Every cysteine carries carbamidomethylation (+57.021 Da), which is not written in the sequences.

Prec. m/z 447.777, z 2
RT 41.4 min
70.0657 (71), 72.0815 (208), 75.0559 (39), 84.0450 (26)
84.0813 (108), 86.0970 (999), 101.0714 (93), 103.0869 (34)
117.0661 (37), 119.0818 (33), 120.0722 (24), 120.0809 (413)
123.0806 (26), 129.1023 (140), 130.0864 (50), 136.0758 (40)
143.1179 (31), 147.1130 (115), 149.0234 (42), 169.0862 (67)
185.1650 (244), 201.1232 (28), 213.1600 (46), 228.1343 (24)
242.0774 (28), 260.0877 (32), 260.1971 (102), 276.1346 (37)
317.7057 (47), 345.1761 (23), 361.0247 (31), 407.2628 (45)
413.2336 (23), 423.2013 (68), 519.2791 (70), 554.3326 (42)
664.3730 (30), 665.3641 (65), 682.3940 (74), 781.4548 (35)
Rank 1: LVQFFLK - high
Mods: none | Chemical formula: C46H71N9O9 | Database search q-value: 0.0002 | Organism: Anaerostipes caccae | Precursor neutral mass: 893.539 Da | Order not shown by the fragments: none
Fragment annotation:
* 147.11 = y1
* 260.20 = y2
* 407.26 = y3
* 554.33 = y4
* 682.39 = y5
* 781.45 = y6
* 213.16 = b2
* 129.10 = y1-H2O
* 130.09 = y1-NH3
* 665.36 = y5-NH3
* 185.17 = a2
* 228.13 = internal-VQ
* 276.13 = internal-QF
* 423.20 = internal-QFF
* 72.08 = imm. V
* 84.05 = imm. Q-NH3
* 84.08 = imm. K-NH3
* 86.10 = imm. L/I
* 101.07 = imm. Q
* 120.08 = imm. F

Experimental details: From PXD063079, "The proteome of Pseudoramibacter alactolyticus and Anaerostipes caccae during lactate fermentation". Species in the dataset: Anaerostipes caccae and Pseudoramibacter alactolyticus. Digestion enzyme: trypsin. Mass spectrometer Q Exactive, fragmentation HCD.